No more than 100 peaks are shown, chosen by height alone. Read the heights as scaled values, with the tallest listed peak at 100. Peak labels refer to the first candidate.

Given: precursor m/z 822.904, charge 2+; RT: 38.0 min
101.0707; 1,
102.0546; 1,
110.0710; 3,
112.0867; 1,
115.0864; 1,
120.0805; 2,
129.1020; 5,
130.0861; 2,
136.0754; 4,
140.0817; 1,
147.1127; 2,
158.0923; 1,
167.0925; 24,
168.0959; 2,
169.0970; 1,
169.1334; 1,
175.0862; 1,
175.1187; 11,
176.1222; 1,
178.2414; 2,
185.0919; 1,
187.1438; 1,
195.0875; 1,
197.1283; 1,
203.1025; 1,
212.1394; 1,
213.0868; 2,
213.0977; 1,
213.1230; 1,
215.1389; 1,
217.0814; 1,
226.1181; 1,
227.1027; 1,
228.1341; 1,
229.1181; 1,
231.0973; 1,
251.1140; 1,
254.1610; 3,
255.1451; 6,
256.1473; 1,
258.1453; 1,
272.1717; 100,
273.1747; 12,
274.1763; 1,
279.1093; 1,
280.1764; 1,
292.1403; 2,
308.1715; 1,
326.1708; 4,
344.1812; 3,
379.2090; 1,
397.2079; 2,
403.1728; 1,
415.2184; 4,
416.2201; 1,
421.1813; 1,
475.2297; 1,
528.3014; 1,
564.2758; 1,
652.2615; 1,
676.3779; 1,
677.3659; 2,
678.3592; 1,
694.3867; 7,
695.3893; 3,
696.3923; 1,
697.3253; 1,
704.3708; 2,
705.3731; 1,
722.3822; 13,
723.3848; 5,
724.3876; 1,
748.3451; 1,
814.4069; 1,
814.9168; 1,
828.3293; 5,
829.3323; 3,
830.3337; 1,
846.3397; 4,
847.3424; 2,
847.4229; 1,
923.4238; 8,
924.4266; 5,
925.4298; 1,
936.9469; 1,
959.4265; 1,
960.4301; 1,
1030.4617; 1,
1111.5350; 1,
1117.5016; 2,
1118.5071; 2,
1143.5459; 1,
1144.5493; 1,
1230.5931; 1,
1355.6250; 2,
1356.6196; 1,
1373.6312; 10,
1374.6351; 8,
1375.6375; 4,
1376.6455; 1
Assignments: 175.1187 is y(1) +R; 272.1717 is y(2) +P; 697.3253 is y(5) +YFD; 923.4238 is y(7) +PE; 1117.5016 is y(8) +H(cam); 1230.5931 is y(9) +L; 231.0973 is b(2) +ET; 344.1812 is b(3) +L; 415.2184 is b(4) +A; 528.3014 is b(5) +L; 722.3822 is b(6) +H(cam); 1111.5350 is b(9) +PEY; 1373.6312 is b(11) +FD; 158.0923 is y(1)-NH3; 254.1610 is y(2)-H2O; 255.1451 is y(2)-NH3; 213.0868 is b(2)-H2O; 326.1708 is b(3)-H2O; 397.2079 is b(4)-H2O; 704.3708 is b(6)-H2O; 1355.6250 is b(11)-H2O; 102.0546 is a(1); 203.1025 is a(2); 694.3867 is a(6); 187.1438 is int TL-CO; 197.1283 is int TL-H2O; 215.1389 is int TL; 227.1027 is int PE; 280.1764 is int LH(cam)-CO; 292.1403 is int H(cam)P; 308.1715 is int LH(cam); 379.2090 is int ALH(cam); 403.1728 is int H(cam)PE-H2O; 421.1813 is int H(cam)PE; 652.2615 is int PEYFD; 110.0710 is H immonium; 112.0867 is R-NH3 immonium; 120.0805 is F immonium; 136.0754 is Y immonium; 176.1222 is y(1) 13C; 256.1473 is y(2)-NH3 13C; 273.1747 is y(2) 13C; 274.1763 is y(2) 13C2; 416.2201 is b(4) 13C; 695.3893 is a(6) 13C; 696.3923 is a(6) 13C2; 705.3731 is b(6)-H2O 13C; 723.3848 is b(6) 13C; 724.3876 is b(6) 13C2; 924.4266 is y(7) 13C; 925.4298 is y(7) 13C2; 1118.5071 is y(8) 13C; 1356.6196 is b(11)-H2O 13C; 1374.6351 is b(11) 13C; 1375.6375 is b(11) 13C2; 1376.6455 is b(11) 13C3
Candidates:
- ETLALH(cam)PEYFDPR [high]
Modifications: carbamidomethylation on H6; Calculated mass: 1643.7944 Da; Explained intensity: 76%; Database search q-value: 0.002; Taxon: Prevotella intermedia; Measured neutral mass: 1643.793 Da; Residues the ladder does not order: E1-T2, P7-E8, F10-D11

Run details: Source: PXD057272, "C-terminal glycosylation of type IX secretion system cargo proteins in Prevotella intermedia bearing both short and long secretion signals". The sample material stems from Prevotella intermedia ATCC 25611 = DSM 20706. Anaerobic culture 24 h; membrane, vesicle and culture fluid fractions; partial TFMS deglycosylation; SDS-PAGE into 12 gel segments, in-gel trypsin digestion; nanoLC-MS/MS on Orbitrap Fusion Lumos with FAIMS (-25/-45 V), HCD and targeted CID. Sample details: strain: ATCC 25611; medium: brain-heart infusion and tryptic soy broth with hemin, vitamin K and cysteine; time: 24 h growth. Digestion enzyme: trypsin. The spectra were recorded on Orbitrap Fusion Lumos.